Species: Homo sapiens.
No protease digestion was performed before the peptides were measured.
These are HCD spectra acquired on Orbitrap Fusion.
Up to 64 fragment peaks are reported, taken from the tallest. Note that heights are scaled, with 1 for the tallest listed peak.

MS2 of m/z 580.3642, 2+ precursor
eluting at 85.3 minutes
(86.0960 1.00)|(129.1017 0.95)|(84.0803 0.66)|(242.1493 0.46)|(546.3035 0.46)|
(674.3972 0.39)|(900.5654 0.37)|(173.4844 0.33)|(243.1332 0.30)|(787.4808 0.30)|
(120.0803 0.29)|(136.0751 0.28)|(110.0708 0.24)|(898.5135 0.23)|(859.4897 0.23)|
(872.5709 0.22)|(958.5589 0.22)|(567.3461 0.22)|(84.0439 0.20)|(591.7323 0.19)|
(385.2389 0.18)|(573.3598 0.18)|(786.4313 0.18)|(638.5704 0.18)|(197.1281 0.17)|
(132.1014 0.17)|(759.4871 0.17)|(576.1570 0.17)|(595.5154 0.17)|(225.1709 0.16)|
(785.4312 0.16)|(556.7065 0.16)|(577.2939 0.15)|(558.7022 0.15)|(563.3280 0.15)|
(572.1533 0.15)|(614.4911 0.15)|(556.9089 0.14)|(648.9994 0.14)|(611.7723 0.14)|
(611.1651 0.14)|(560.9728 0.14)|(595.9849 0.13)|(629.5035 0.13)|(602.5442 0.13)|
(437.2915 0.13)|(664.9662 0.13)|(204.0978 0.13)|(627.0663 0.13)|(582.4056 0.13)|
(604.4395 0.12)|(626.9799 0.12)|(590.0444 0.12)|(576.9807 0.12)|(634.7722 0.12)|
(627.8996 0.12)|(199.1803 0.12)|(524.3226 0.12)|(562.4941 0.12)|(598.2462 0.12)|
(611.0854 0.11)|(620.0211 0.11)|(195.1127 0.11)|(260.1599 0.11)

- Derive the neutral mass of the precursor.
  1158.714 Da, from (m/z − 1.00728) × 2.

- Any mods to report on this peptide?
  No, nothing to report.

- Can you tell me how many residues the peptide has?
  9 residues.

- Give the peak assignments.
  132.1014 [y1+ +L] | 260.1599 [y2+ +Q] | 546.3035 [b4+] | 674.3972 [b5+ +K] | 787.4808 [b6+ +L] | 900.5654 [b7+ +L] | 242.1493 [y2-H2O+] | 243.1332 [y2-NH3+] | 385.2389 [b6-H2O++] | 759.4871 [a6+] | 872.5709 [a7+] | 84.0439 [immonium E-H2O] | 84.0803 [immonium K-NH3] | 86.0960 [immonium L/I] | 120.0803 [immonium F]

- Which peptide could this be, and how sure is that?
  #1 RLFEKLLQL	secure, 98%

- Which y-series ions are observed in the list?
  y1 and y2.